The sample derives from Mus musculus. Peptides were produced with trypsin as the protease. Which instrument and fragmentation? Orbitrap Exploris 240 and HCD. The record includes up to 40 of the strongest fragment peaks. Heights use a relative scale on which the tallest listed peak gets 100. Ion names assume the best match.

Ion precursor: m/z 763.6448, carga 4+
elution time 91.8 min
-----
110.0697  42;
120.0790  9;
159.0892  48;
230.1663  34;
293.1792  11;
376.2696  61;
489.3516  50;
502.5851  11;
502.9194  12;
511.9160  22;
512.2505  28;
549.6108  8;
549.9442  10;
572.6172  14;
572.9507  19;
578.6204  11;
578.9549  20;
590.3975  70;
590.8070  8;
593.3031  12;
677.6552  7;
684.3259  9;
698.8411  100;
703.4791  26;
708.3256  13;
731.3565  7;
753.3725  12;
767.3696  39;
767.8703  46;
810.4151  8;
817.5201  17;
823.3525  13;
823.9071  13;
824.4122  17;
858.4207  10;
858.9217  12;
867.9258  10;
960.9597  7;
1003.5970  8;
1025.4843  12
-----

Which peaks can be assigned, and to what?
376.2696 → y1
489.3516 → y2
590.3975 → y3
703.4791 → y4
817.5201 → y5
1003.5970 → y6
593.3031 → b3
708.3256 → b4
823.3525 → b5
590.8070 → b6++
698.8411 → b8++
767.3696 → b9++
511.9160 → b9+++
823.9071 → b10++
549.6108 → b10+++
578.6204 → b11+++
858.4207 → b11-H2O++
110.0697 → immonium H
120.0790 → immonium F
159.0892 → immonium W
230.1663 → tag ion
512.2505 → b9+++ isotope
549.9442 → b10+++ isotope
578.9549 → b11+++ isotope
767.8703 → b9++ isotope
824.4122 → b10++ isotope
858.9217 → b11-H2O++ isotope

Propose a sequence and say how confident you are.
{"[TMT6plex]-FTDDDK[TMT6plex]TDHLSWEWNLTIK[TMT6plex]": "high, 99%"}

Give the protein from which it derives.
Rho GDP-dissociation inhibitor 1 (Arhgdia, Q99PT1), residues 181 to 199.

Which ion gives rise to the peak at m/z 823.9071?
The identity of the m/z 823.9071 peak is b10++: the first 10 residues (FTDDDKTDHL), charge 2+.

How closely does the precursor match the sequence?
theoretical_mz=763.6562; error=-15.0 ppm.